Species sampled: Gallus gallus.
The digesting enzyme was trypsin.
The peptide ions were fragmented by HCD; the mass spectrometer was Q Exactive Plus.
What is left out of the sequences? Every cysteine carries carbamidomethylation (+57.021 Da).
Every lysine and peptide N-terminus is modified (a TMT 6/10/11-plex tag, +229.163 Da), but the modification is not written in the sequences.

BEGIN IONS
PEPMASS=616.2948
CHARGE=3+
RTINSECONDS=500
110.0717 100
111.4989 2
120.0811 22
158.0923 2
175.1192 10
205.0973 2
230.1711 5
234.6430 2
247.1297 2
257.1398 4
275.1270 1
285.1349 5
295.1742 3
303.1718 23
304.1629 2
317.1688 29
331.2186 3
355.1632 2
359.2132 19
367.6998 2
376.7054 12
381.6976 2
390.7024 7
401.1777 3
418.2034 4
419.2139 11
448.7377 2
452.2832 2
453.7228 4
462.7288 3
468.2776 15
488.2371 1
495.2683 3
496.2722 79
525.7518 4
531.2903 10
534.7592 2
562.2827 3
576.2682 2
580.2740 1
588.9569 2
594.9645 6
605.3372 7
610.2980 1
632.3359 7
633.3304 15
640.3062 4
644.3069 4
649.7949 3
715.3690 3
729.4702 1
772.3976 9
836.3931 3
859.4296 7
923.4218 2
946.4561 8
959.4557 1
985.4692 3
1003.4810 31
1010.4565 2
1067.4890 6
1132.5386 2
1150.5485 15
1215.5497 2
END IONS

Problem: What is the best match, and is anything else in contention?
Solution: EHHFGSSGM[Oxidation]TLNER 0.99

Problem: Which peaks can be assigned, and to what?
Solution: {"imm(H)": 110.0717, "b2": 496.2722, "y10-CH4SO": 1003.4810, "b3++": 317.1688, "imm(F)": 120.0811, "b1": 359.2132, "y11-CH4SO": 1150.5485, "a2": 468.2776, "b3": 633.3304, "b5++": 419.2139, "y1": 175.1192, "y4": 531.2903, "y7-CH4SO": 772.3976, "y9-CH4SO": 946.4561, "y5": 632.3359, "y8-CH4SO": 859.4296, "a3": 605.3372, "b4++": 390.7024, "y10": 1067.4890, "p-CH4SO+++": 594.9645, "tag ion": 230.1711, "internal HF": 285.1349, "y4-H2O++": 257.1398, "b6-H2O++": 453.7228, "b8-H2O++": 525.7518, "y3": 418.2034, "b6++": 462.7288, "y6-CH4SO": 715.3690, "a1": 331.2186, "y7": 836.3931, "b10-H2O++": 649.7949, "y3-NH3": 401.1777, "b8++": 534.7592, "internal FG": 205.0973, "y2": 304.1629, "b4-H2O++": 381.6976, "y8": 923.4218, "y9": 1010.4565, "b9": 1215.5497, "internal HH-CO": 247.1297, "y1-NH3": 158.0923, "p-H2O+++": 610.2980, "internal HH": 275.1270}

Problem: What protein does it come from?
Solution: Thyroid hormone receptor associated protein 3 (THRAP3, F1NY54), residues 652 to 665.

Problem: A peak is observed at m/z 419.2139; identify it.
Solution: Peak at m/z 419.2139, assigned b5++: the first 5 residues (EHHFG), charge 2+.

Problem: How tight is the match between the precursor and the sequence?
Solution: The deviation from the calculated m/z of 616.2950 is -0.3 ppm.